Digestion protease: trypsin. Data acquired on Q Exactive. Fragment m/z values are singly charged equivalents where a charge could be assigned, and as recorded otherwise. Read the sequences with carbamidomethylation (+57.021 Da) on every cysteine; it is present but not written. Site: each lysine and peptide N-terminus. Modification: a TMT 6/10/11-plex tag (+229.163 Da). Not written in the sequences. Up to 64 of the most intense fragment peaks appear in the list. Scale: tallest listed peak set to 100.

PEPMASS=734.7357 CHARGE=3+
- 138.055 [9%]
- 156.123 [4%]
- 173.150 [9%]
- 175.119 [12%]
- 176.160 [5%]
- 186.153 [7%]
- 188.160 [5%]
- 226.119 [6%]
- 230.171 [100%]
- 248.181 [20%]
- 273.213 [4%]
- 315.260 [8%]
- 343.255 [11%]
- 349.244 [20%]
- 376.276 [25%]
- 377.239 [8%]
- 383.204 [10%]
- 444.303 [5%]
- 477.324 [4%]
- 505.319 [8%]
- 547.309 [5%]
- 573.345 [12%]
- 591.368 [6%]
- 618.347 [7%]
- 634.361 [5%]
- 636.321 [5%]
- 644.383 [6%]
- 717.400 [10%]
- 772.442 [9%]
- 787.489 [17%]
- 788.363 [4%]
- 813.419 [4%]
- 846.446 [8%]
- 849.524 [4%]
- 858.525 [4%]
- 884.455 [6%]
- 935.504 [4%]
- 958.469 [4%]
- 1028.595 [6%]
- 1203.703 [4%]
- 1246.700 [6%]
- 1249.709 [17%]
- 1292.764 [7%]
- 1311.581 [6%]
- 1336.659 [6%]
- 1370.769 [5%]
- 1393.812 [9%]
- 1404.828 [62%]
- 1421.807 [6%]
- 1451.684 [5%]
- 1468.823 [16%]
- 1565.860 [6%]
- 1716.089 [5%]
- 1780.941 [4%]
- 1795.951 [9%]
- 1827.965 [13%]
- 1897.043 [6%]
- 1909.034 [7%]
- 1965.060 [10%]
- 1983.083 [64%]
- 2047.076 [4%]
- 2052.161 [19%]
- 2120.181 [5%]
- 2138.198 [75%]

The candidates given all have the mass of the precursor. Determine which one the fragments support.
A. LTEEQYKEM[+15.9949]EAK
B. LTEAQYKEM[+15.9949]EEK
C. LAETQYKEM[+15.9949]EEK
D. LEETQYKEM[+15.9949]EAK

Choice B (LTEAQYKEM[+15.9949]EEK).

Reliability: 0.99
Peak annotations:
  230.171 cleaved tag
  315.260 a1
  343.255 b1
  376.276 y1
  444.303 b2
  505.319 y2
  573.345 b3
  634.361 y3
  644.383 b4
  717.400 y4-CH4SO
  772.442 b5
  846.446 y5-CH4SO
  935.504 b6
  1203.703 y6-CH4SO
  1292.764 b7
  1393.812 a8
  1421.807 b8
  1565.860 y9-CH4SO
  1795.951 y11-CH4SO